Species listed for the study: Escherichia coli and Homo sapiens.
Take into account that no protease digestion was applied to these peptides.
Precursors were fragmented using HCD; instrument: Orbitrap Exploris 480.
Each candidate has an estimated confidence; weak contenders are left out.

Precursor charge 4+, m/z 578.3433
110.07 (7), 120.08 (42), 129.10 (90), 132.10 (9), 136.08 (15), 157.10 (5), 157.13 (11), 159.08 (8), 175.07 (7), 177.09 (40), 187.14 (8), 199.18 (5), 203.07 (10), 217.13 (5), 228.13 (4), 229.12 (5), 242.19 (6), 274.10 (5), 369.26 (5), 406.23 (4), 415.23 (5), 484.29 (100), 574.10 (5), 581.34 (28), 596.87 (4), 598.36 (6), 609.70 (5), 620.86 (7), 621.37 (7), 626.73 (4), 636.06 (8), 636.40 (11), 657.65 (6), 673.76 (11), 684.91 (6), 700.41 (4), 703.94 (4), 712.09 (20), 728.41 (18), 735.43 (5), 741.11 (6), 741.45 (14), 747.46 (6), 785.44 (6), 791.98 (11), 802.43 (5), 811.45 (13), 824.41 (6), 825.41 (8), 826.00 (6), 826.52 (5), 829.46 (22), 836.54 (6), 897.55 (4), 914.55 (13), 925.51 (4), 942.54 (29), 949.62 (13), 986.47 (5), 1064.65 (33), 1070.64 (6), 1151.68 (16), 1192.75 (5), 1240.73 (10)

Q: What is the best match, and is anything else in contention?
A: RVLDPFTIKPLDRKLILDSA
Probability: 99%

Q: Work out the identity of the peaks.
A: 177.09 (y2), 1240.73 (y11), 620.86 (y11 2+), 684.91 (y12 2+), 791.98 (y14 2+), 609.70 (y16 3+), 369.26 (b3), 484.29 (b4), 581.34 (b5), 728.41 (b6), 829.46 (b7), 415.23 (b7 2+), 942.54 (b8), 1070.64 (b9), 598.36 (b15 3+), 636.06 (b16 3+), 673.76 (b17 3+), 712.09 (b18 3+), 741.11 (b19 3+), 159.08 (y2-H2O), 274.10 (y3-H2O), 897.55 (y8-H2O), 120.08 (b2-NH3 2+), 811.45 (b7-H2O), 406.23 (b7-H2O 2+), 925.51 (b8-NH3), 700.41 (a6), 914.55 (a8), 175.07 (DS-CO internal), 203.07 (DS internal), 229.12 (LD internal), 242.19 (IK internal), 621.37 (y11 2+ M+1), 636.40 (b16 3+ M+1), 741.45 (b19 3+ M+1)